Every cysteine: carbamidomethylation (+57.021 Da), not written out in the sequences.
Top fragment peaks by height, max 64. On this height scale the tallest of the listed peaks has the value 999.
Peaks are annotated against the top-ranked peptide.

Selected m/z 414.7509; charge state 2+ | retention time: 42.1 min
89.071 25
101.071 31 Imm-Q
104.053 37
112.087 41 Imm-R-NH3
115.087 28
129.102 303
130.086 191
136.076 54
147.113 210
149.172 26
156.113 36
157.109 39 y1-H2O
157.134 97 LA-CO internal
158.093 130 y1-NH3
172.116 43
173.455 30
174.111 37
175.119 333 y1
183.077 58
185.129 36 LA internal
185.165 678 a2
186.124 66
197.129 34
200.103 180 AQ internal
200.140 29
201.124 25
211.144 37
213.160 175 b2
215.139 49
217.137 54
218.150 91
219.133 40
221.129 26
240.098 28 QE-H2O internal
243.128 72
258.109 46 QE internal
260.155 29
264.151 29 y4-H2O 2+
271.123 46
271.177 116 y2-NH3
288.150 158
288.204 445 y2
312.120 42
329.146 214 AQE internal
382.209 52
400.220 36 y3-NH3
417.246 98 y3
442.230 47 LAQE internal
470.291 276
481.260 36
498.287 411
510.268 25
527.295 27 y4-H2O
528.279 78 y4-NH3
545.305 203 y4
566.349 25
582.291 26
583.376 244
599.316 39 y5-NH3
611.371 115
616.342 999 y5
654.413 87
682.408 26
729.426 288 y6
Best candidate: VLAQEIR, 0.99
PTMs: none | Formula: C36H65N11O11 | Monoisotopic mass: 827.4865 Da | Mass error: +0.9 ppm | Stretches of unproven order: none

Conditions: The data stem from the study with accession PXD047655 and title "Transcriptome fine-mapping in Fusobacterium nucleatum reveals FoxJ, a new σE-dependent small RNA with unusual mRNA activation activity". The sample is from Fusobacterium nucleatum subsp. nucleatum ATCC 23726. The sample: strain: ATCC 23726; material: cells; genome: NZ_CP028109.1. Peptides were produced with trypsin as the protease. MS instrument: Orbitrap Fusion | fragmentation: HCD.